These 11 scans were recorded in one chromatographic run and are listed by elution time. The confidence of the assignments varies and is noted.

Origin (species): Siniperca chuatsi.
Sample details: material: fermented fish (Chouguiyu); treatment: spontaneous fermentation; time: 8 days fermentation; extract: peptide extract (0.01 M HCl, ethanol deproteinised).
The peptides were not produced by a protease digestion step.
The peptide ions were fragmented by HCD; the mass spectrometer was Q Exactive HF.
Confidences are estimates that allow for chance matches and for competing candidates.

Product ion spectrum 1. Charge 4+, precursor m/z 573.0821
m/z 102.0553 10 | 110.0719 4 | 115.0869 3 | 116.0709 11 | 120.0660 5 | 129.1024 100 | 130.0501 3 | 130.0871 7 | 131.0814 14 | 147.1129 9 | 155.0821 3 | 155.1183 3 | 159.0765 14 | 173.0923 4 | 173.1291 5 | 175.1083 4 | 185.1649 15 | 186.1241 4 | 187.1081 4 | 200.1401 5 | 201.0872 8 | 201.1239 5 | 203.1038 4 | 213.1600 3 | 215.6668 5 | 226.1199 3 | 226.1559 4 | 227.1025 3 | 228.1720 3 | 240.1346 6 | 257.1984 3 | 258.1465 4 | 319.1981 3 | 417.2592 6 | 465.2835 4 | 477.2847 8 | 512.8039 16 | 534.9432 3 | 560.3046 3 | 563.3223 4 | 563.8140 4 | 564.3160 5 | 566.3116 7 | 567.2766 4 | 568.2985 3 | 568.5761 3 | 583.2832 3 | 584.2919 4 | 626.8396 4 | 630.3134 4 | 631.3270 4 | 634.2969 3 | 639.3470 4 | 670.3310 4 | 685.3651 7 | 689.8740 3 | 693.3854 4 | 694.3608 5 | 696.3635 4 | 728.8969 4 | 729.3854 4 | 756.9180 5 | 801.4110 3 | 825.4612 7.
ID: LVKKEGGKATVETDTGKTVTVK - 60%
Peaks accounted for:
y1+	147.11
y8++	417.26
y12++	639.35
y13++	689.87
b2+	213.16
b14++	728.90
y1-H2O+	129.10
y1-NH3+	130.09
y2-H2O+	228.17
a2+	185.16
parent-H2O++++	568.58
immonium E	102.06

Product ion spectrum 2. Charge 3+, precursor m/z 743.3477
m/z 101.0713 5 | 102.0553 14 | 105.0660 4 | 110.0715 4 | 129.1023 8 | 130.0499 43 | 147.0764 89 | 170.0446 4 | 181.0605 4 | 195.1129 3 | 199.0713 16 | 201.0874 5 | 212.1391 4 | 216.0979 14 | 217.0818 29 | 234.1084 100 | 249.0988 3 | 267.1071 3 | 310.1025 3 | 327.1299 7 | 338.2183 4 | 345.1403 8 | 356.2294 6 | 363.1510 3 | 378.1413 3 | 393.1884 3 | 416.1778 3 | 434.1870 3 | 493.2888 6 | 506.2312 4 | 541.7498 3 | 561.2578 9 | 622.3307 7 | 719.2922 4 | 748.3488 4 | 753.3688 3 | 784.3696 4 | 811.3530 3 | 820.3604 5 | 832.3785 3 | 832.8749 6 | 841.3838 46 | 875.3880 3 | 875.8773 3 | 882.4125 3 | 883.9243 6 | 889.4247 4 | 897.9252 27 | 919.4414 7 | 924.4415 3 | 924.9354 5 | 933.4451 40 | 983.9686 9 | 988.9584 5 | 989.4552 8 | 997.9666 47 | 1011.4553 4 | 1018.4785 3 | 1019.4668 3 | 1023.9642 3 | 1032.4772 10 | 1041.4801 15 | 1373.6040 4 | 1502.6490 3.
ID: KVQHEMEEAQERADIAESQ - 99%
Modifications: none; Stretches of unproven order: K1-Q3, E11-R12, A13-D14
Peaks accounted for:
y1+	147.08
y2+	234.11
y3+	363.15
y4+	434.19
y9+	1018.48
b3+	356.23
b4+	493.29
b5+	622.33
b6+	753.37
b7+	882.41
b8+	1011.46
b8++	506.23
b9++	541.75
b12++	748.35
b14++	841.38
b15++	897.93
b16++	933.45
b17++	997.97
b18++	1041.48
y1-NH3+	130.05
y2-H2O+	216.10
y2-NH3+	217.08
y3-H2O+	345.14
y4-H2O+	416.18
b3-H2O+	338.22
b14-H2O++	832.38
b14-NH3++	832.87
b16-H2O++	924.44
b16-NH3++	924.94
b17-H2O++	988.96
b17-NH3++	989.46
b18-H2O++	1032.48
EA internal	201.09
HE-H2O internal	249.10
HE internal	267.11
immonium Q	101.07
immonium E	102.06
immonium H	110.07

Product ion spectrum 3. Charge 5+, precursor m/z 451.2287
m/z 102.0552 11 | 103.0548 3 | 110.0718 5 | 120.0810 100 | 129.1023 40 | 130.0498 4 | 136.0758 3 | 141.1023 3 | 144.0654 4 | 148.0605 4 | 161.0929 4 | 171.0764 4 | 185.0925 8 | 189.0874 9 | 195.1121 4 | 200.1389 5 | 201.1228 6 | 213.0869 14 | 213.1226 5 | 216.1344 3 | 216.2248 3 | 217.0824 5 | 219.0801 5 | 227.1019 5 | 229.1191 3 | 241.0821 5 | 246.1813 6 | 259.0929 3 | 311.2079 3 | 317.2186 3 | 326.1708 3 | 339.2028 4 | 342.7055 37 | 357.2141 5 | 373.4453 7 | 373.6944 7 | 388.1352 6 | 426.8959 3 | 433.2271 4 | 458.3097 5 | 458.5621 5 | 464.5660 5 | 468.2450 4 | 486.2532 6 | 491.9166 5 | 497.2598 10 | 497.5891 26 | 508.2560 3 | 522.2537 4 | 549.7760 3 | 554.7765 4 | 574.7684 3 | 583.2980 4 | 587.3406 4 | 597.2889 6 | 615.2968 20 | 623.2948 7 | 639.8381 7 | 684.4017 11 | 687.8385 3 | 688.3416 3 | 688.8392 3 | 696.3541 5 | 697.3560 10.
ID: KVEEEFPDLSKHNNHMAKV - 99%
Modifications: none; Stretches of unproven order: K1-E3, S10-M16, K18-V19
Peaks accounted for:
y2+	246.18
y3+	317.22
y10++	583.30
y11++	639.84
y11+++	426.90
y12++	697.36
y13+++	497.59
b3+	357.21
b4+	486.25
b5+	615.30
y12-H2O++	688.34
y12-NH3++	688.84
b3-H2O+	339.20
b4-H2O+	468.25
b5-H2O+	597.29
PD-CO internal	185.09
AK internal	200.14
LS internal	201.12
PD internal	213.09
SK internal	216.13
VE internal	229.12
EE-H2O internal	241.08
EE internal	259.09
PDL internal	326.17
EEE internal	388.14
immonium E	102.06
immonium H	110.07
immonium F	120.08

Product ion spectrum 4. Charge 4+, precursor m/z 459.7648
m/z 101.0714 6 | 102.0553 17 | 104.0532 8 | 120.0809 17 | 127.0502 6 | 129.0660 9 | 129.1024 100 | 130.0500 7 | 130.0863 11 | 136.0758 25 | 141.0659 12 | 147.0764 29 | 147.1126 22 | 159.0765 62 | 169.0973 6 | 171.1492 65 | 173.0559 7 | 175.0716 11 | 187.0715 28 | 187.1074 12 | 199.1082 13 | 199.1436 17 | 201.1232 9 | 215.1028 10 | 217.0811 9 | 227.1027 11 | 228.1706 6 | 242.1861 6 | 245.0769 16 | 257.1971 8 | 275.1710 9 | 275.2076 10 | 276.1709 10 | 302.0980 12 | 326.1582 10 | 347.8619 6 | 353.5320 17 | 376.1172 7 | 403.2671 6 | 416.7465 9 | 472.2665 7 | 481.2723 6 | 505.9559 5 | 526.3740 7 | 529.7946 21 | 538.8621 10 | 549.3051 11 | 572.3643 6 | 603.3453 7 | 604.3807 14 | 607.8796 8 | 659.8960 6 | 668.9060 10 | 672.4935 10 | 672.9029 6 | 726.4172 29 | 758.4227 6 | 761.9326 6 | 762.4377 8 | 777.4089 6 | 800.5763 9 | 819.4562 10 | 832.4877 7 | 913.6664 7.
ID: VVDADEMYLKGKLVKK - 99%
Modifications: none; Stretches of unproven order: K10-V14
Peaks accounted for:
y1+	147.11
y2+	275.21
y7+	800.58
y8+	913.67
y9++	538.86
y10++	604.38
y11++	668.91
y12++	726.42
y13++	761.93
y14++	819.46
b2+	199.14
y1-H2O+	129.10
y1-NH3+	130.09
y2-H2O+	257.20
y11-H2O++	659.90
a2+	171.15
DAD internal	302.10
DEM internal	376.12
immonium E	102.06
immonium M	104.05
immonium Y	136.08
y13++ isotope	762.44

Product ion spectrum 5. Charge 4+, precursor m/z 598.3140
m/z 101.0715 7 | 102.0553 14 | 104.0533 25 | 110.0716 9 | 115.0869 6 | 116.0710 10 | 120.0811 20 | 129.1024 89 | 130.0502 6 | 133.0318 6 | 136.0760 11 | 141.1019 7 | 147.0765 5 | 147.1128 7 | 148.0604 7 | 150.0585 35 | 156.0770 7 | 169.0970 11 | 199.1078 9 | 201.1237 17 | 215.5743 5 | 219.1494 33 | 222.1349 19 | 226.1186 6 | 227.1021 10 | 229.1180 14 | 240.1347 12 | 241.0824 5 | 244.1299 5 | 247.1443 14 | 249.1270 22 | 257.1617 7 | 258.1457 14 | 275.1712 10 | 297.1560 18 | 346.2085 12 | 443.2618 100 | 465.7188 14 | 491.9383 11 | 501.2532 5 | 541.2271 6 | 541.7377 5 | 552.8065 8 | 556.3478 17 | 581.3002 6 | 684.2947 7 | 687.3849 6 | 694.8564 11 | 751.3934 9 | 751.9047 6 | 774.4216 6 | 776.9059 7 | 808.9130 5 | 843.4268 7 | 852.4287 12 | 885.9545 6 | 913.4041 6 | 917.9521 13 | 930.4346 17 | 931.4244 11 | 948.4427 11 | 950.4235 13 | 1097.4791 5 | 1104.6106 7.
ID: VEM[Oxidation]EKKLEKGEAIDSMIPAQK - 99%
Modifications: oxidation on M3; Stretches of unproven order: V1-E2, M3-A12
Peaks accounted for:
y1+	147.11
y2+	275.17
y3+	346.21
y4+	443.26
y4++	222.13
y5+	556.35
y6+	687.38
y7+	774.42
b2+	229.12
b12++	694.86
b13++	751.39
b14++	808.91
b15++	852.43
b16++	917.95
y1-H2O+	129.10
y2-H2O+	257.16
y2-NH3+	258.15
b15-H2O++	843.43
a2+	201.12
PAQ internal	297.16
immonium Q	101.07
immonium E	102.06
immonium M	104.05

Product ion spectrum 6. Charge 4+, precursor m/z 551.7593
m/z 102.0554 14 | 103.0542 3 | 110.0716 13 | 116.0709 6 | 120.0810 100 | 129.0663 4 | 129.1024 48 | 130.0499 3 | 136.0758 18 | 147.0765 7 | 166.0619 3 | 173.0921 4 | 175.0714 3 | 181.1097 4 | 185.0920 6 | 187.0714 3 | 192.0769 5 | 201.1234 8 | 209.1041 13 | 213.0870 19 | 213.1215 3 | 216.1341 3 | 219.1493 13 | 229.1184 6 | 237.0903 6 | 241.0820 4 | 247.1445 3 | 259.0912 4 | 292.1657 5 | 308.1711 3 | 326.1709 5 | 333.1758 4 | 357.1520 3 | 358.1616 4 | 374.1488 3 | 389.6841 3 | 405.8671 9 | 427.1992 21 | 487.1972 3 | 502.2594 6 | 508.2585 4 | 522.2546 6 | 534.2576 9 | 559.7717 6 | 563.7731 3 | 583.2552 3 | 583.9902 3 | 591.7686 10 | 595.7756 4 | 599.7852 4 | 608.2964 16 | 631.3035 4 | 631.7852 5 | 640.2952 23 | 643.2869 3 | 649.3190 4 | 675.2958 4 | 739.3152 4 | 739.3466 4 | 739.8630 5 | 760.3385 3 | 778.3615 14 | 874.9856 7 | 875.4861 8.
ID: YKVEEEFPDLSKHNNHM[Oxidation]A - 90%
Modifications: oxidation on M17; Stretches of unproven order: Y1-K2, V3-E5, L10-N15, M17-A18
Peaks accounted for:
y2+	237.09
y3+	374.15
y9++	534.26
y10++	591.77
y11++	640.30
y11+++	427.20
b2+	292.17
b5+	649.32
b6+	778.36
b6++	389.68
y2-CH4SO+	173.09
y6-CH4SO+	675.30
y9-CH4SO++	502.26
y10-CH4SO++	559.77
y10-NH3++	583.26
y11-CH4SO++	608.30
y11-NH3++	631.79
b5-H2O+	631.30
PD-CO internal	185.09
LS internal	201.12
PD internal	213.09
SK internal	216.13
VE internal	229.12
EE-H2O internal	241.08
EE internal	259.09
PDL internal	326.17
VEE internal	358.16
immonium E	102.06
immonium H	110.07
immonium F	120.08
immonium Y	136.08

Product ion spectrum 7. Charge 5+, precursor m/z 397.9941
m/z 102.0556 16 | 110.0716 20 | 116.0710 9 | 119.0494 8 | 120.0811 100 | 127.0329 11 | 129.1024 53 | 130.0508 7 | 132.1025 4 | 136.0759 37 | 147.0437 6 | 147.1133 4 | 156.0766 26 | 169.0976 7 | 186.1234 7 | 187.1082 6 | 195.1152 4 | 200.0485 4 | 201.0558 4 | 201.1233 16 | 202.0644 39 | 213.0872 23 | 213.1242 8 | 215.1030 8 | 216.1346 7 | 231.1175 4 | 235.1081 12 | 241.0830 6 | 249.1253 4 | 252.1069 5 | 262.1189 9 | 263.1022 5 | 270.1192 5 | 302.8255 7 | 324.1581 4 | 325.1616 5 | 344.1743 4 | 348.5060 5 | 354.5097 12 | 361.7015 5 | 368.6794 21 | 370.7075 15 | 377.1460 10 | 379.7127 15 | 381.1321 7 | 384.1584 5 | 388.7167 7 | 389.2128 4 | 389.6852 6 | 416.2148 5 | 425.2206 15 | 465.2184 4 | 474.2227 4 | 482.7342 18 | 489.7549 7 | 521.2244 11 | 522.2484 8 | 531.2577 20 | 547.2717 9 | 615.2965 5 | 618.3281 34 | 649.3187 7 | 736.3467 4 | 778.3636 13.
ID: YKVEEEFPDLSKHNNH - 99%
Modifications: none; Stretches of unproven order: Y1-E5, S11-K12
Peaks accounted for:
y1+	156.08
y2+	270.12
y3+	384.16
y4+	521.22
y6+	736.35
y6++	368.68
y7++	425.22
y8++	482.73
y9++	531.26
y9+++	354.51
b5+	649.32
b5++	325.16
b6+	778.36
b6++	389.69
y2-H2O+	252.11
y7-H2O++	416.21
y8-NH3++	474.22
y9-H2O++	522.25
LS internal	201.12
PD internal	213.09
SK internal	216.13
immonium E	102.06
immonium H	110.07
immonium F	120.08
immonium Y	136.08

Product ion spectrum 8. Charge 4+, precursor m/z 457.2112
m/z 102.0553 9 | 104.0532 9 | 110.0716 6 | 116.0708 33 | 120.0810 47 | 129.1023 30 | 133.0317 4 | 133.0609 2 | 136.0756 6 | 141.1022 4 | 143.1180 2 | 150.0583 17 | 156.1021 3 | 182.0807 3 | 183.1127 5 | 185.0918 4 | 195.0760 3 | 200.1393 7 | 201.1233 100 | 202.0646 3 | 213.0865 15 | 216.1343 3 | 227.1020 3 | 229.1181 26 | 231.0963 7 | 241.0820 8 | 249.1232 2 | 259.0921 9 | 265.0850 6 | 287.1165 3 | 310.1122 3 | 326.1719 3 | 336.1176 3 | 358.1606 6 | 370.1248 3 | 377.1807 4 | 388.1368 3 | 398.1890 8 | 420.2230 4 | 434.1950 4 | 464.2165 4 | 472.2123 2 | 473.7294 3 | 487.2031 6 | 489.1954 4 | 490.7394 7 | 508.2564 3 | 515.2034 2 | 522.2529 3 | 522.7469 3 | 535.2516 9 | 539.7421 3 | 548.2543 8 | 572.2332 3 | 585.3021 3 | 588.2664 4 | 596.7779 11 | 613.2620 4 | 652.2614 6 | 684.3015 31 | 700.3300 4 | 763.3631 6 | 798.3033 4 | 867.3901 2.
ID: VEEEFPDLSKHNNHM - 99%
Modifications: none; Stretches of unproven order: V1-E2, S9-K10
Peaks accounted for:
y1+	150.06
y2+	287.12
y4+	515.20
y5+	652.26
y7+	867.39
y7++	434.20
y8++	490.74
y9++	548.25
y10++	596.78
y10+++	398.19
b2+	229.12
b3+	358.16
b4+	487.20
y9-NH3++	539.74
y10-NH3++	588.27
a2+	201.12
PD-CO internal	185.09
PD internal	213.09
SK internal	216.13
EE-CO internal	231.10
EE-H2O internal	241.08
EE internal	259.09
PDL internal	326.17
EEE-H2O internal	370.12
EEE internal	388.14
EFPD internal	489.20
immonium E	102.06
immonium M	104.05
immonium H	110.07
immonium F	120.08

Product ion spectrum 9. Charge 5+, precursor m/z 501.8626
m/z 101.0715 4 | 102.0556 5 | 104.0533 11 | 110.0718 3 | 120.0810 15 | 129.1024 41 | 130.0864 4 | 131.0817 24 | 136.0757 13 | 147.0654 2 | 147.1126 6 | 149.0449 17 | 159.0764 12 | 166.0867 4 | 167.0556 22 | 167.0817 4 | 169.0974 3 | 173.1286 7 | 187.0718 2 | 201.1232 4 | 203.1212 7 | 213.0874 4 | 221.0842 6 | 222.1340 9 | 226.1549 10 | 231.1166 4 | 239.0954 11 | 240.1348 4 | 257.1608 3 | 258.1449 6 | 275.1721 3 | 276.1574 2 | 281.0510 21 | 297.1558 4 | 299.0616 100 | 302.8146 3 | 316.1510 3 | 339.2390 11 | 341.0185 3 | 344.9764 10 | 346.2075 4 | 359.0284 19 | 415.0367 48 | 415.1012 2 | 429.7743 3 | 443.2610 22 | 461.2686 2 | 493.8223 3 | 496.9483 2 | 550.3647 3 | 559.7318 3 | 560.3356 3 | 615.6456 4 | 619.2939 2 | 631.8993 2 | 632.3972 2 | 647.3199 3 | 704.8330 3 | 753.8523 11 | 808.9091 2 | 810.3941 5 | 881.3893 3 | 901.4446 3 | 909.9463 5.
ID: MVEMEKKLEKGEAIDSMIPAQK - 90%
Modifications: none; Stretches of unproven order: M1-V2, E3-S16, M17-I18
Peaks accounted for:
y1+	147.11
y2+	275.17
y3+	346.21
y4+	443.26
y4++	222.13
b2+	231.12
b16++	909.95
y1-H2O+	129.10
y1-NH3+	130.09
y2-H2O+	257.16
y2-NH3+	258.14
b16-NH3++	901.44
a2+	203.12
immonium Q	101.07
immonium E	102.06
immonium M	104.05

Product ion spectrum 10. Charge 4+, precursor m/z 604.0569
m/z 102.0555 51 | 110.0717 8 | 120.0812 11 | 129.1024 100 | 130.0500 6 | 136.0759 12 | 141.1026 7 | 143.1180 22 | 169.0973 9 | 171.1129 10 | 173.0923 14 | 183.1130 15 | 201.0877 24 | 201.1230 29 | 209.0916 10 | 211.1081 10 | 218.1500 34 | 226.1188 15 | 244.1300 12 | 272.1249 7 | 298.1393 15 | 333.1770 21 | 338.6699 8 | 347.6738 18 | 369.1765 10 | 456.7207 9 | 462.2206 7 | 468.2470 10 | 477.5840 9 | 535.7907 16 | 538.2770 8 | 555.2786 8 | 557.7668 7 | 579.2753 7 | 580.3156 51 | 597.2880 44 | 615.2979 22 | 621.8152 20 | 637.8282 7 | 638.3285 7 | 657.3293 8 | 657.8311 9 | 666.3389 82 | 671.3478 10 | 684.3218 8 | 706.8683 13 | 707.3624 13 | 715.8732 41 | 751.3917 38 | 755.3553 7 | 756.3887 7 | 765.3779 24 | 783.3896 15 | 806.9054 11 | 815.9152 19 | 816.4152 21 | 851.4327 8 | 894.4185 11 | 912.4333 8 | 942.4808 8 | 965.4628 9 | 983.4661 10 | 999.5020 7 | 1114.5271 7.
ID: EVKEEPAEAVGDWRKNIEDKA - 99%
Modifications: none; Stretches of unproven order: E1-E5, W13-I17, K20-A21
Peaks accounted for:
y2+	218.15
y3+	333.18
y4+	462.22
y9++	580.32
y10++	637.83
y11++	666.34
y12++	715.87
y12+++	477.58
y13++	751.39
y14++	815.92
y15++	851.43
b5+	615.30
b7+	783.39
b8+	912.43
b8++	456.72
b9+	983.47
y11-H2O++	657.33
y11-NH3++	657.83
y12-H2O++	706.87
y12-NH3++	707.36
y14-H2O++	806.91
b2-H2O+	211.11
b4-H2O+	468.25
b5-H2O+	597.29
b6-H2O++	347.67
b7-H2O+	765.38
b8-H2O+	894.42
b9-H2O+	965.46
a1+	102.06
a2+	201.12
PA-CO internal	141.10
AV-CO internal	143.12
PA internal	169.10
AV internal	171.11
AE-CO internal	173.09
AE internal	201.09
DK internal	244.13
AEA internal	272.12
EPA internal	298.14
PAEA internal	369.18
y10++ isotope	638.33
y14++ isotope	816.42

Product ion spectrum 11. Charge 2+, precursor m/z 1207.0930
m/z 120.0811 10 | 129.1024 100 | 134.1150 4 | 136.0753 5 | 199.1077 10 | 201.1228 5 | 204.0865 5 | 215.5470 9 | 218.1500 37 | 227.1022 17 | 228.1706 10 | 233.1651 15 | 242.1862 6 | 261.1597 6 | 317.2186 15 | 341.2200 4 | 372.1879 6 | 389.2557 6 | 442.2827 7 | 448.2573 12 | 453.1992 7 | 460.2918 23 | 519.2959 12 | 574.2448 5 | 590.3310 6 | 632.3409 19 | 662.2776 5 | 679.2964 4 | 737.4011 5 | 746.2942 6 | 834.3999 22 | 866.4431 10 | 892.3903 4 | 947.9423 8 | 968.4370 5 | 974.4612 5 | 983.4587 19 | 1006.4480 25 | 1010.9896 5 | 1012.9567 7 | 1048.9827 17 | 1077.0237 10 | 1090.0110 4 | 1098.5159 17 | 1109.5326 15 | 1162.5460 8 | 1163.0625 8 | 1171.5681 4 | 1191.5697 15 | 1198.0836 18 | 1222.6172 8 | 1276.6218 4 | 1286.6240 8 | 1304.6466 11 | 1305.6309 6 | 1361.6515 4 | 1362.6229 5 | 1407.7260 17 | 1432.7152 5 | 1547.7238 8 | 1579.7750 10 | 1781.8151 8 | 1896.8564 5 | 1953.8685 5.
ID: FLKAGDSDGDGKIGADEFAAMVKA - 99%
Modifications: none; Stretches of unproven order: F1-L2, S7-D8, G9-D10, G11-K12, K23-A24
Peaks accounted for:
y2+	218.15
y3+	317.22
y4+	448.26
y5+	519.30
y6+	590.33
y7+	737.40
y8+	866.44
y11+	1109.53
y12+	1222.62
y14+	1407.73
y16+	1579.78
y18+	1781.82
y19+	1896.86
y20+	1953.87
y21++	1012.96
y22++	1077.02
b2+	261.16
b3+	389.26
b4+	460.29
b6+	632.34
b8+	834.40
b10+	1006.45
b12+	1191.57
b13+	1304.65
b14+	1361.65
b15+	1432.72
b16+	1547.72
b19++	947.94
b20++	983.46
b21++	1048.98
b22++	1098.52
y2-NH3+	201.12
y20-H2O++	968.44
b4-H2O+	442.28
b13-H2O+	1286.62
b20-H2O++	974.46
b22-NH3++	1090.01
a2+	233.17
parent-H2O++	1198.08
VK internal	228.17
LK internal	242.19
KAGD internal	372.19
immonium F	120.08